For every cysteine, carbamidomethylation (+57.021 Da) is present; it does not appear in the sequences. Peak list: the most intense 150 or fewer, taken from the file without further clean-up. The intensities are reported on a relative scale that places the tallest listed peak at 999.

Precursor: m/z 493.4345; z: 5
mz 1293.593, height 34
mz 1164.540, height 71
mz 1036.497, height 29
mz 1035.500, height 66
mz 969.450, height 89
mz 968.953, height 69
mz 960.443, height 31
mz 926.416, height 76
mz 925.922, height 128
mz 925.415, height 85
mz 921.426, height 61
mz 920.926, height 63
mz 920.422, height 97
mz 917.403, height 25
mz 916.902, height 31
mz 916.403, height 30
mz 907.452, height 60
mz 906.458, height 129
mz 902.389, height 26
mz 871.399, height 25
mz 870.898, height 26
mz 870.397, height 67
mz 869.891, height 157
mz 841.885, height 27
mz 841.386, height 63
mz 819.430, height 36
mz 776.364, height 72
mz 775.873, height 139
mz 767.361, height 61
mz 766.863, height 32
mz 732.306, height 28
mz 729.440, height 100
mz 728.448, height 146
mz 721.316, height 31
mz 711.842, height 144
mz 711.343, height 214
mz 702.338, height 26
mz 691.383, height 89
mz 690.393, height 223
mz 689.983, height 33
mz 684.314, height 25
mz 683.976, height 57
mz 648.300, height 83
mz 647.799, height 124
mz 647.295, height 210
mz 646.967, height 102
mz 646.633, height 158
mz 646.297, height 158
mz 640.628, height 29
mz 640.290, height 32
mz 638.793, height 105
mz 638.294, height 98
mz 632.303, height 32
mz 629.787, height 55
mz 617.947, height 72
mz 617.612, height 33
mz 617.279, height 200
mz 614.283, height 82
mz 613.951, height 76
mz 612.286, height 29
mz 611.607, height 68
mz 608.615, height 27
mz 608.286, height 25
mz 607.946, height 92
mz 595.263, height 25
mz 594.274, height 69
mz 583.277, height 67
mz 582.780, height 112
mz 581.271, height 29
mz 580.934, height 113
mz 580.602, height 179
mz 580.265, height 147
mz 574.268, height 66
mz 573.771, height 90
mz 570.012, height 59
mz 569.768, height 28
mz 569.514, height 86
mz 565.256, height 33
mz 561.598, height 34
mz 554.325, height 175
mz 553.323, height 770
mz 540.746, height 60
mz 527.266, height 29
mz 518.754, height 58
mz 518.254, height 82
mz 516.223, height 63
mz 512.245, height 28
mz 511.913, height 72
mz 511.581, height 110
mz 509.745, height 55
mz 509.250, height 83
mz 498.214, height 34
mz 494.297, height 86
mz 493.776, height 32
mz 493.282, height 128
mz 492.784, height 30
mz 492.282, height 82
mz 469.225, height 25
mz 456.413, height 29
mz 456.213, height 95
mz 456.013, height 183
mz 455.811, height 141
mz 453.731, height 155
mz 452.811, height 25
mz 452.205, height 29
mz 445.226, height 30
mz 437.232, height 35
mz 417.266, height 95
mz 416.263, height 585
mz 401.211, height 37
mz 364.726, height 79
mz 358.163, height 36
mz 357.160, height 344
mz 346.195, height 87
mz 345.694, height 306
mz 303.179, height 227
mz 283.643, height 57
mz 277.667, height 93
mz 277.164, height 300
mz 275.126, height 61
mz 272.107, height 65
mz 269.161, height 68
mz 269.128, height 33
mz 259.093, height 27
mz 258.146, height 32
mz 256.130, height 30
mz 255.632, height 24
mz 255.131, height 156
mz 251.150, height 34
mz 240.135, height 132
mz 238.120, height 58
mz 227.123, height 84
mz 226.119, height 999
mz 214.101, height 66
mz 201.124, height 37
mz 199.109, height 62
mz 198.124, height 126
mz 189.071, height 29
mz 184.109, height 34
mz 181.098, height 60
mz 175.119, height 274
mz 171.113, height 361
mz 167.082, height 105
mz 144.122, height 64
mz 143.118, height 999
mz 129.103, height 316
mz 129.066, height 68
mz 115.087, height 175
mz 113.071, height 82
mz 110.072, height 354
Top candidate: AVPQMPTGMEKEEESEHHLQR [0.99]
Mods: none; Chemical formula: C102H163N31O36S2; Precursor mass error: +1.7 ppm; Share of listed intensity explained: 69%; Bond coverage: 18 of 20; Measured neutral mass: 2462.136 Da
What each peak is:
175.12  y1+
303.18  y2+
416.26  y3+
553.32  y4+
277.16  y4++
345.69  y5++
819.43  y6+
906.46  y7+
453.73  y7++
1035.50  y8+
518.25  y8++
1164.54  y9+
582.78  y9++
1293.59  y10+
647.30  y10++
711.34  y11++
775.87  y12++
841.39  y13++
869.89  y14++
580.27  y14+++
920.42  y15++
613.95  y15+++
968.95  y16++
646.30  y16+++
689.98  y17+++
171.11  b2+
527.27  b5+
401.21  y6-H2O++
509.75  y8-NH3++
573.77  y9-H2O++
638.29  y10-H2O++
702.34  y11-H2O++
766.86  y12-H2O++
767.36  y12-NH3++
960.44  y16-NH3++
509.25  b5-H2O+
143.12  a2+
181.10  internal PT-H2O
189.07  internal GM
198.12  internal PQ-CO
199.11  internal PT
226.12  internal PQ
238.12  internal PTG-H2O
240.14  internal EK-H2O
251.15  internal HL
256.13  internal PTG
258.15  internal EK
259.09  internal EE
275.13  internal HH
357.16  internal PQM
612.29  internal PQMPTG
110.07  Imm-H
144.12  a2+ M+1
227.12  internal PQ M+1
277.67  y4++ M+1
346.20  y5++ M+1
358.16  internal PQM M+1
417.27  y3+ M+1
518.75  y8++ M+1
554.33  y4+ M+1
574.27  y9-H2O++ M+1
580.60  y14+++ M+1
580.93  y14+++ M+2
581.27  y14+++ M+3
583.28  y9++ M+1
614.28  y15+++ M+1
638.79  y10-H2O++ M+1
646.63  y16+++ M+1
646.97  y16+++ M+2
647.80  y10++ M+1
648.30  y10++ M+2
711.84  y11++ M+1
841.89  y13++ M+1
870.40  y14++ M+1
870.90  y14++ M+2
871.40  y14++ M+3
920.93  y15++ M+1
921.43  y15++ M+2
969.45  y16++ M+1
1036.50  y8+ M+1

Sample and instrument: This one is from Homo sapiens. The protease here was trypsin. Precursors were fragmented using HCD.